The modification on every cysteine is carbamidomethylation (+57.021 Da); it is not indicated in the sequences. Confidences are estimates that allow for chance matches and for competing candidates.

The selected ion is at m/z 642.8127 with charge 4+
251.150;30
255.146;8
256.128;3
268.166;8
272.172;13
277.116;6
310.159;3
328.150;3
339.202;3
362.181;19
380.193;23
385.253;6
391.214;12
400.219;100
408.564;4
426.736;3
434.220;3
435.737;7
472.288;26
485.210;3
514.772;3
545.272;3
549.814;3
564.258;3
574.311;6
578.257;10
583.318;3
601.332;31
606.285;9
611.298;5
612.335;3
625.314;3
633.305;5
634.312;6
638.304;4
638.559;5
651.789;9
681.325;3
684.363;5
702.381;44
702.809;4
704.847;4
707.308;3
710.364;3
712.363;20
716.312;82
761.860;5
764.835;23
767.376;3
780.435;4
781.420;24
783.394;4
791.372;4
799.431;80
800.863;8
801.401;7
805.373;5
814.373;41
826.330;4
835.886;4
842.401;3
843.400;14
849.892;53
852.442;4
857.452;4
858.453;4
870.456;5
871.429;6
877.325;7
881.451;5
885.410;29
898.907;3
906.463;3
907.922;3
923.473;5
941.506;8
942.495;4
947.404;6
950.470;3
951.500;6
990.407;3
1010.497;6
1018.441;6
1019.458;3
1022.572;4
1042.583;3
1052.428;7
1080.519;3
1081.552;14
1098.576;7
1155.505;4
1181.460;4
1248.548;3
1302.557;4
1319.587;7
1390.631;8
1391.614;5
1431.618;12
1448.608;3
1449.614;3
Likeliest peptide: HLEPEPEDAHFEPVAAPTESLPR 99%
Mass error: -2.9 ppm | Share of listed intensity explained: 72% | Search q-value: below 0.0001 | Source protein: Ribonuclease, Rne/Rng family (MXAN_5640, Q1D0P4) | Position in protein: 117-139 | Measured neutral mass: 2567.222 Da | Stretches of unproven order: H1-L2, P4-E5, P6-D8, P22-R23
Peaks accounted for: 272.172 (y2), 385.253 (y3), 472.288 (y4), 601.332 (y5), 702.381 (y6), 799.431 (y7), 400.219 (y7++), 435.737 (y8++), 941.506 (y9), 251.150 (b2), 380.193 (b3), 606.285 (b5), 947.404 (b8), 1018.441 (b9), 1155.505 (b10), 578.257 (b10++), 651.789 (b11++), 1431.618 (b12), 716.312 (b12++), 764.835 (b13++), 814.373 (b14++), 849.892 (b15++), 885.410 (b16++), 255.146 (y2-NH3), 583.318 (y5-H2O), 684.363 (y6-H2O), 781.420 (y7-H2O), 391.214 (y7-H2O++), 426.736 (y8-H2O++), 1022.572 (y10-H2O), 362.181 (b3-H2O), 707.308 (b12-H2O++), 805.373 (b14-H2O++), 638.559 (p-NH3++++), 268.166 (int. PVA), 277.116 (int. FE), 328.150 (int. PTE), 339.202 (int. PVAA), 485.210 (int. AHFE), 625.314 (int. PTESLP)

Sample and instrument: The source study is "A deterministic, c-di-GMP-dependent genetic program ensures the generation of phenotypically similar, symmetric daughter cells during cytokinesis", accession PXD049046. The sample was taken from Myxococcus xanthus. The study asks how the diguanylate cyclase DmxA is recruited to the cell division site in Myxococcus xanthus and how its cytokinesis-timed c-di-GMP burst yields phenotypically similar daughter cells. Proximity labelling with miniTurbo-tagged baits (DmxA, FtsK) versus an sfGFP-miniTurbo control was used in cephalexin-treated cells to find divisome partners. Conditions of this sample: material: cells; treatment: biotin 100 µM and cephalexin 35 µg/ml; time: 4 h; medium: 1% CTT liquid medium; extract: streptavidin enrichment of biotinylated proteins, on-bead tryptic digest. Peptides were produced with trypsin as the protease. Fragmentation by HCD; spectra measured on Orbitrap Exploris 480.